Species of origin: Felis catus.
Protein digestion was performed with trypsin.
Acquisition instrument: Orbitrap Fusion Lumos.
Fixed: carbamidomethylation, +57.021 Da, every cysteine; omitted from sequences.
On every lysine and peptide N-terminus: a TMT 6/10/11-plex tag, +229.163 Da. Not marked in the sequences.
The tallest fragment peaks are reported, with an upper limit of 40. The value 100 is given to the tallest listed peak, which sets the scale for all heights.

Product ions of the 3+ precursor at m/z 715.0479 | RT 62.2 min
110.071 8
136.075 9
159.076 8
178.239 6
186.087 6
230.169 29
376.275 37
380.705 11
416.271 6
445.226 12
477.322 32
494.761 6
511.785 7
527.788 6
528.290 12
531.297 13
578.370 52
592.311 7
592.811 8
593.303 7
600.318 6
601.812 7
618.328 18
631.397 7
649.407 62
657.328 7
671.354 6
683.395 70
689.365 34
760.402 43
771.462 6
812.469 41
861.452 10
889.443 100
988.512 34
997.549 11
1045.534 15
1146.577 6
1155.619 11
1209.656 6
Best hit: DSVSAAEVGTGQYATTK (high)
PTMs: only the fixed ones
Calculated monoisotopic mass: 2142.1210 Da
Share of listed intensity explained: 76%
Bonds covered: 13 of 16
Organism: Felis catus
Assigned peaks: {"Imm-Y": 136.075, "int SA": 159.076, "int GQ": 186.087, "intact tag": 230.169, "y1+": 376.275, "y2+": 477.322, "b3+": 531.297, "y3+": 578.370, "b4-H2O+": 600.318, "b4+": 618.328, "y4-H2O+": 631.397, "y4+": 649.407, "b5-H2O+": 671.354, "b5+": 689.365, "b6+": 760.402, "y5+": 812.469, "a7+": 861.452, "b7+": 889.443, "b8+": 988.512, "y7+": 997.549, "b9+": 1045.534, "b10+": 1146.577, "y9+": 1155.619}